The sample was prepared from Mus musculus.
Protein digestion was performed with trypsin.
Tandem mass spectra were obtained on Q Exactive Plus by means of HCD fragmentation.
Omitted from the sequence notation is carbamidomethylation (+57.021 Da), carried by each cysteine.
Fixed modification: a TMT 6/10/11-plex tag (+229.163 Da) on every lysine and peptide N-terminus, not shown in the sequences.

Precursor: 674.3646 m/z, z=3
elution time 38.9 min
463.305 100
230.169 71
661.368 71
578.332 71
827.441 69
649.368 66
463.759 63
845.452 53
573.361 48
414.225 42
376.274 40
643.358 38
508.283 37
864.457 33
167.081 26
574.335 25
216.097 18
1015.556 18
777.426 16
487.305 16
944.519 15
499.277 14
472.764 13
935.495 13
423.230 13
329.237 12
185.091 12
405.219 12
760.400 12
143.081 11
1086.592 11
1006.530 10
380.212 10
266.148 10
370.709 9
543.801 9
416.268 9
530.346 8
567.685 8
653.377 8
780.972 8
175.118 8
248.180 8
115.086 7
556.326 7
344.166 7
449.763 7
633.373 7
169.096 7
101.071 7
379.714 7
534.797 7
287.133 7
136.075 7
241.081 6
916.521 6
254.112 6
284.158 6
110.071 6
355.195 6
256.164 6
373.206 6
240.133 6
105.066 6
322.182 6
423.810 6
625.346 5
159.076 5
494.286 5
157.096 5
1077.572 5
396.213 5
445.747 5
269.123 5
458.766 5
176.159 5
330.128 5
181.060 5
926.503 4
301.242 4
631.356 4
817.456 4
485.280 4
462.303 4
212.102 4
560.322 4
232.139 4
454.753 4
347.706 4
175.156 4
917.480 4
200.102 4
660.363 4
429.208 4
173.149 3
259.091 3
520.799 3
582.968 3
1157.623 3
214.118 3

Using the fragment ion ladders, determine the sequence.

Neutral mass 2020.072 Da (precursor m/z 674.3646, 3+).

y ladder, read from the C-terminal end, beginning with water plus a proton (19.018):
y1 376.274: +357.256 = K(+229.16)
y2 463.305: +87.031 = S
y3 578.332: +115.027 = D
y4 649.368: +71.036 = A
y5 777.426: +128.058 = Q
y6 864.457: +87.031 = S
y7 935.495: +71.038 = A
y8 1006.530: +71.035 = A
y9 1077.572: +71.042 = A
Last y ion to whole peptide (MH+): 943.51 = an open gap

The b series is read from the N-terminus and starts from a proton (1.007):
b1 329.237: +328.230 = V with the terminal +229.16
b2 416.268: +87.031 = S
b3 487.305: +71.037 = A
b4 574.335: +87.030 = S
b5 661.368: +87.033 = S
b7 845.452: +184.084 = a gap (could be P + S, in either order)
b8 944.519: +99.067 = V
b9 1015.556: +71.037 = A
b10 1086.592: +71.036 = A
b11 1157.623: +71.031 = A

Result: VSASS[184.084 Da]VAAASQADSK, incomplete where a mass is shown.

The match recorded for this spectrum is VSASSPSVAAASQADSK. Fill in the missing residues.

Gap 184.084 -> PS (184.085)
Whole peptide: calculated 2020.084 Da, measured 2020.072.

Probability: 99%
Peak identities: 101.071 = imm. Q, 115.086 = int(AA-CO), 143.081 = int(AA), 157.096 = int(SP-CO), 159.076 = int(SA), 167.081 = int(SP-H2O), 185.091 = int(SP), 200.102 = int(QA), 214.118 = int(AAA), 216.097 = int(SQ), 230.169 = cleaved tag, 266.148 = int(PSV-H2O), 269.123 = int(ASQ-H2O), 284.158 = int(PSV), 287.133 = int(ASQ), 301.242 = a1, 329.237 = b1, 355.195 = int(PSVA), 376.274 = y1, 380.212 = y5-H2O²⁺, 416.268 = b2, 463.305 = y2, 487.305 = b3, 556.326 = b4-H2O, 560.322 = y3-H2O, 574.335 = b4, 578.332 = y3, 631.356 = y4-H2O, 633.373 = a5, 643.358 = b5-H2O, 649.368 = y4, 661.368 = b5, 760.400 = y5-NH3, 777.426 = y5, 817.456 = a7, 827.441 = b7-H2O, 845.452 = b7, 864.457 = y6, 916.521 = a8, 917.480 = y7-H2O, 926.503 = b8-H2O, 935.495 = y7, 944.519 = b8, 1006.530 = y8, 1015.556 = b9, 1077.572 = y9, 1086.592 = b10, 1157.623 = b11